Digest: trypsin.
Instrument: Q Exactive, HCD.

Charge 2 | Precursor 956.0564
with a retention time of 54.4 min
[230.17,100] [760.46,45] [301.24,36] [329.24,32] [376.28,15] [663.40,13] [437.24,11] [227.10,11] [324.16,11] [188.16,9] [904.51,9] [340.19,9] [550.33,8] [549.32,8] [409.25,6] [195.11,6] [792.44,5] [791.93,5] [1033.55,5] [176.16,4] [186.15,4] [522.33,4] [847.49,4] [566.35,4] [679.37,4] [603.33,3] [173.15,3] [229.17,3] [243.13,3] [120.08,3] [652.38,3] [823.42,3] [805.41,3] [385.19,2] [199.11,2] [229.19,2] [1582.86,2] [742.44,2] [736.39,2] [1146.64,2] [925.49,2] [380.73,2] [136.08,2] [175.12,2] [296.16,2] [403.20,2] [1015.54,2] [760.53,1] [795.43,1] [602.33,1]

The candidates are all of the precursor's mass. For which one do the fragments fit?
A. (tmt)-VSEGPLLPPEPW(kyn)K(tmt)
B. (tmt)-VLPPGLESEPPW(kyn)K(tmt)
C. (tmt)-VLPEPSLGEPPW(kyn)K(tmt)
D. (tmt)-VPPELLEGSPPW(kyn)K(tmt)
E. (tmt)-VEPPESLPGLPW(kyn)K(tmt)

D: (tmt)-VPPELLEGSPPW(kyn)K(tmt). For the b and y ions, the match counts are 9 for A, 7 for B, 8 for C, 12 for D and 8 for E.

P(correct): 0.90
What each peak is: y1 +K(tmt) (376.28) | y2 +W(kyn) (566.35) | y3 +P (663.40) | y4 +P (760.46) | y5 +S (847.49) | y6 +G (904.51) | y7 +E (1033.55) | y8 +L (1146.64) | y12 (1582.86) | y12^2 (791.93) | b1 +(tmt)-V (329.24) | b4 +PPE (652.38) | y2-17 (549.32) | y4-18 (742.44) | y7-18 (1015.54) | a1 (301.24) | int(PP) (195.11) | int(PE-28) (199.11) | int(PE) (227.10) | int(EL) (243.13) | int(PPE) (324.16) | int(PEL) (340.19) | int(PPW(kyn)) (385.19) | int(PPEL) (437.24) | int(PPELL) (550.33) | int(PPELLE) (679.37) | cleaved tag (230.17) | y12^2+i (792.44)